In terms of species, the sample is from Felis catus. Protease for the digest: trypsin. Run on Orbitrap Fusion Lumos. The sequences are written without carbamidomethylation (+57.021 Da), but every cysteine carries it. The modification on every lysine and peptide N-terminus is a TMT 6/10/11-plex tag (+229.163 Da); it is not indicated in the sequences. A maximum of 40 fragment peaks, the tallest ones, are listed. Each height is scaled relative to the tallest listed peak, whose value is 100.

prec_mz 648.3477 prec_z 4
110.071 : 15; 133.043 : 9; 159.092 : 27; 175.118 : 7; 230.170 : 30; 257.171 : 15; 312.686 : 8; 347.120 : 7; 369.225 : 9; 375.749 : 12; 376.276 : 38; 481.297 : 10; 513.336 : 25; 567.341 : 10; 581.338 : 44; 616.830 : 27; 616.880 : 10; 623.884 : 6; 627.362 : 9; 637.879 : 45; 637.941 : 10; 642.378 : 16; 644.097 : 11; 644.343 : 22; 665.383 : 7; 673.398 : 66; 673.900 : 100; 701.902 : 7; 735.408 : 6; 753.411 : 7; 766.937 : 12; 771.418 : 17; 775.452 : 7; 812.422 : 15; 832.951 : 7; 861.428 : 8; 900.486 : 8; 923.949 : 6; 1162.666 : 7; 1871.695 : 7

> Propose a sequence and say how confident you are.
KYPNAELAWCQEEHK
Conf.: 0.99

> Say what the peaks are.
673.900 b8 2+ 13C
673.398 b8 2+
637.879 b7 2+
581.338 b6 2+
376.276 y1
230.170 intact tag
159.092 immonium W
513.336 y2
644.343 precursor-NH3 4+ 13C
771.418 y4
642.378 y3
110.071 immonium H
257.171 y2 2+
375.749 b2 2+
644.097 precursor-NH3 4+
481.297 b4 2+
133.043 immonium C(cam)
312.686 y3-H2O 2+
347.120 internal WC
753.411 y4-H2O